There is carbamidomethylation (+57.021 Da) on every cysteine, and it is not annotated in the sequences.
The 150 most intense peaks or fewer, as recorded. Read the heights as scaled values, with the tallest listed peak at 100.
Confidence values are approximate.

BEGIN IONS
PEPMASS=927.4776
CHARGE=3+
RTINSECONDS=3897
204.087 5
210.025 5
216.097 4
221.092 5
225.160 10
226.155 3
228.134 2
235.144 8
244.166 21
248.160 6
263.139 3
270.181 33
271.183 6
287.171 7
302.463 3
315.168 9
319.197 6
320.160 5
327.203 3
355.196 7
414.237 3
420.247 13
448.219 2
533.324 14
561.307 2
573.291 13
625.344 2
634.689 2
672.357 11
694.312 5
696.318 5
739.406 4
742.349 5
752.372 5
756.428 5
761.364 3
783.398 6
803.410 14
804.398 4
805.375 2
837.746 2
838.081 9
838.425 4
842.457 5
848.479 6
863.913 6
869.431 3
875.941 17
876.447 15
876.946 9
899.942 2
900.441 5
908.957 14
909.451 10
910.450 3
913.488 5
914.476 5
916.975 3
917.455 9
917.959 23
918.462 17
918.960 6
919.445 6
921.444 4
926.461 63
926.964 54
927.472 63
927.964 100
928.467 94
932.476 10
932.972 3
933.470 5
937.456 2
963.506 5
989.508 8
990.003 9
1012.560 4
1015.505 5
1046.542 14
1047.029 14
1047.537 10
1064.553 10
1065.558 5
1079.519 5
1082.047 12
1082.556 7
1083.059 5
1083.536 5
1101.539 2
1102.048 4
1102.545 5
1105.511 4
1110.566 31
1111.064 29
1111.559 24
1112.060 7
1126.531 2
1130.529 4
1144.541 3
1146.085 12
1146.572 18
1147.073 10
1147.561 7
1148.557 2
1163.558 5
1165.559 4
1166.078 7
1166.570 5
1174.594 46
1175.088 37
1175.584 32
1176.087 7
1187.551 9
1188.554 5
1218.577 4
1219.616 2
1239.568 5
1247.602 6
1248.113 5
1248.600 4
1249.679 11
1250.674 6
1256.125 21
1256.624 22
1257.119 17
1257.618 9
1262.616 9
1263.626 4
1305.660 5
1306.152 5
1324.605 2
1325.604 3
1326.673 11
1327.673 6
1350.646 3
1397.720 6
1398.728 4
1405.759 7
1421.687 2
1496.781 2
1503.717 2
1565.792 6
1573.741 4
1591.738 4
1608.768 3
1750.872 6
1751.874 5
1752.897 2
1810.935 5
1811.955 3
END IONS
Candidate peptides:
1. GIVYGAGANNLGQCGVGKTDAMIITATK: confident, 99%
Modifications: only the fixed ones
Bonds covered: 20 of 27
Protein's organism: Nasonia vitripennis
Measured neutral mass: 2779.411 Da
Residues whose order the peaks leave open: G1-I2, G12-Q13, G15-V16, G17-K18, A21-I23, T27-K28
Peak labels: {"221.092": "internal-YG", "228.134": "internal-NL", "235.144": "internal-VY-CO", "248.160": "y2", "263.139": "internal-VY", "270.181": "b3", "271.183": "b3 isotope", "287.171": "internal-GKT", "319.197": "y3", "320.160": "internal-VYG", "420.247": "y4", "533.324": "y5", "561.307": "b6", "625.344": "y12²⁺", "783.398": "y15²⁺", "803.410": "b9", "837.746": "y25³⁺", "838.425": "y16-H2O²⁺", "848.479": "y8", "875.941": "y17²⁺", "876.447": "y17²⁺ isotope", "876.946": "y17²⁺ 2nd isotope", "900.441": "b19-H2O²⁺", "917.455": "b10", "927.472": "prec³⁺", "932.476": "y18²⁺", "932.972": "y18²⁺ isotope", "933.470": "y18²⁺ 2nd isotope", "963.506": "y9", "989.508": "y19²⁺", "990.003": "y19²⁺ isotope", "1046.542": "y20²⁺", "1064.553": "y10", "1065.558": "y10 isotope", "1082.047": "y21²⁺", "1082.556": "y21²⁺ isotope", "1083.059": "y21²⁺ 2nd isotope", "1101.539": "y22-H2O²⁺", "1102.048": "y22-NH3²⁺", "1102.545": "y22-NH3²⁺ isotope", "1110.566": "y22²⁺", "1111.064": "y22²⁺ isotope", "1111.559": "y22²⁺ 2nd isotope", "1112.060": "y22²⁺ 3rd isotope", "1146.085": "y23²⁺", "1165.559": "y24-H2O²⁺", "1166.078": "y24-NH3²⁺", "1166.570": "y24-NH3²⁺ isotope", "1174.594": "y24²⁺", "1175.088": "y24²⁺ isotope", "1175.584": "y24²⁺ 2nd isotope", "1176.087": "y24²⁺ 3rd isotope", "1247.602": "y25-NH3²⁺", "1248.113": "y25-NH3²⁺ isotope", "1249.679": "y12", "1250.674": "y12 isotope", "1256.125": "y25²⁺", "1256.624": "y25²⁺ isotope", "1257.119": "y25²⁺ 2nd isotope", "1257.618": "y25²⁺ 3rd isotope", "1305.660": "y26²⁺", "1306.152": "y26²⁺ isotope", "1405.759": "y14", "1565.792": "y15", "1750.872": "y17", "1751.874": "y17 isotope"}

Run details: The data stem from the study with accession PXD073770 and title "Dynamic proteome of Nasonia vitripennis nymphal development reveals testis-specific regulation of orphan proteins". The sample derives from Nasonia vitripennis. Digestion of the proteins employed trypsin. Measured on Q Exactive HF.